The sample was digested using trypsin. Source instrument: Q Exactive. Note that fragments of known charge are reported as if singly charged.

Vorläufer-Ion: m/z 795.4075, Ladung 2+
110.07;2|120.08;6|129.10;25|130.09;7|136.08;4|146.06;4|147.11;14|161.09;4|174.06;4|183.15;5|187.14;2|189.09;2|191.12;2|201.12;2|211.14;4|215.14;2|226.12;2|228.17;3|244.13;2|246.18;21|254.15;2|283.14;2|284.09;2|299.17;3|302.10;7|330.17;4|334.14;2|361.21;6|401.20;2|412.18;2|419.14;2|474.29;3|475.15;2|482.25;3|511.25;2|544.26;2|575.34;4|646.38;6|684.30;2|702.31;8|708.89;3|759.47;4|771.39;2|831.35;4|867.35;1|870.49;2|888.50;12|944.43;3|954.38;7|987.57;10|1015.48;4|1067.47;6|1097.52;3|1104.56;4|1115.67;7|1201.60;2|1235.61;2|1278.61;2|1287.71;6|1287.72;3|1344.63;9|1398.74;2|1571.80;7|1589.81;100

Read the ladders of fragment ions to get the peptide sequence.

The precursor is at m/z 795.4075, its charge is 2+, and its neutral mass is 1588.800 Da.

y-ion series, C-terminus onward, starting at 19.018 (water plus a proton):
y1 147.11: +128.09 = K
y2 246.18: +99.07 = V
y3 361.21: +115.03 = D
y4 474.29: +113.08 = L/I
y5 575.34: +101.05 = T
y6 646.38: +71.04 = A
y7 759.47: +113.09 = L/I
y8 888.50: +129.03 = E
y9 987.57: +99.07 = V
y10 1115.67: +128.10 = K
y12 1287.72: +172.05 = a mass that would fit D + G
From the final y ion to the whole peptide (MH+): 302.09 = a stretch that the mass alone does not identify

We read the b series from the N-terminus, starting from a proton (1.007):
b1 174.06: +173.05 = M with the terminal +42.01
b? 475.15: +301.09 = a mass that would fit D + W
b? 702.31: +227.16 = a mass that would fit K + V
b? 831.35: +129.04 = E
b? 944.43: +113.08 = L/I
b? 1015.48: +71.05 = A
b? 1344.63: +329.15 = a stretch that the mass alone does not identify
Spacing between the final b ion and MH+ minus water: 227.17 = a mass that would fit K + V

Between the cleavages of b 174.06 and y 1287.72, by the precursor mass: 129.04 = E

Together the steps give (+42.01)-ME(172.05 Da)KVELATLDVK, with each open stretch written as its mass. Any L could be I.

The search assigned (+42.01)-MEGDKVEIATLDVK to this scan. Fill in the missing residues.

172.05 Da is GD, whose residues add up to 172.048.
Total: 1588.802 Da calculated, 1588.800 Da from the precursor.

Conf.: almost certain
Fragment annotation:
prec: 1589.81
y1-H2O: 129.10
y2: 246.18
y1: 147.11
y8: 888.50
y9: 987.57
b12: 1344.63
b6: 702.31
int(EGD): 302.10
y1-NH3: 130.09
y10: 1115.67
y3: 361.21
y6: 646.38
b7: 831.35
b1: 174.06
int(TLD): 330.17
b9: 1015.48
a1: 146.06
y5: 575.34
y7: 759.47
y13(2+): 708.89
b8: 944.43
y4: 474.29
y12: 1287.72
y2-H2O: 228.17
b6-H2O: 684.30
y8-H2O: 870.49
int(EGD-H2O): 284.09
int(ATLD): 401.20
y13-H2O: 1398.74
b4: 475.15